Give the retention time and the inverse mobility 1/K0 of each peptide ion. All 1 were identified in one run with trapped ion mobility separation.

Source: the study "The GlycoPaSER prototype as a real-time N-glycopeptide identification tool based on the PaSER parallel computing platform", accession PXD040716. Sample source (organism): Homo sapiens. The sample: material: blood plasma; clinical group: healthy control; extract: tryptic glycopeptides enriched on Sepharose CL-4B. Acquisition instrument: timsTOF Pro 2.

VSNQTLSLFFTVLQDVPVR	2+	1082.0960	16.6	1.281